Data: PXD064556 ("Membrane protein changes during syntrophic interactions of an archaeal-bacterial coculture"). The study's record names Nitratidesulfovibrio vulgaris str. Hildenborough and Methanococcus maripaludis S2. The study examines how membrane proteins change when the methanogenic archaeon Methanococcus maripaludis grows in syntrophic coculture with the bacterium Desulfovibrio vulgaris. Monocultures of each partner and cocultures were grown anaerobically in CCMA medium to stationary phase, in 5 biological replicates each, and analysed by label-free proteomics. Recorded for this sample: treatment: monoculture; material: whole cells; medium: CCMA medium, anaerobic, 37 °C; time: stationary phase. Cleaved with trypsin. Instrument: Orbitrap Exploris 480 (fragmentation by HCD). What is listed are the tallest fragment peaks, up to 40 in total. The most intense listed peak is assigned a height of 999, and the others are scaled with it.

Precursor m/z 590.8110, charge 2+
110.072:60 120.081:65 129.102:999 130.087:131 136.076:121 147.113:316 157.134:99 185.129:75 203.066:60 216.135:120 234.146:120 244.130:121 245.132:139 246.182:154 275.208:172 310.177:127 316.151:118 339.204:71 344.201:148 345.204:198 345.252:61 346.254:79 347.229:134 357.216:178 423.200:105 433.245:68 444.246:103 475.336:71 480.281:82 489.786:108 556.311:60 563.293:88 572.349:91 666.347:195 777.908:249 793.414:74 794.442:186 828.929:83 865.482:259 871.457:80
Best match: SDIAKADGIYK - 0.90
Molecular formula: C52H85N13O18 | Error: -5.2 ppm | Share of listed intensity explained: 49% | Bonds covered: 7 of 10 | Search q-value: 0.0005 | Source protein: Histidinol dehydrogenase (hisD, P60862) | Protein's organism: Methanococcus maripaludis | Cleavage: one end was not made by the enzyme | Order not shown by the fragments: S1-D2, A6-D7, G8-I9
Peak assignments:
y(1)-H2O+	129.102
y(1)+	147.113
y(8)+	865.482
y(6)+	666.347
y(7)+	794.442
y(1)-NH3+	130.087
y(2)+	310.177
imm Y	136.076
b(3)+	316.151
y(9)++	489.786
y(4)+	480.281
b(9)+	871.457
y(8)++	433.245
b(2)+	203.066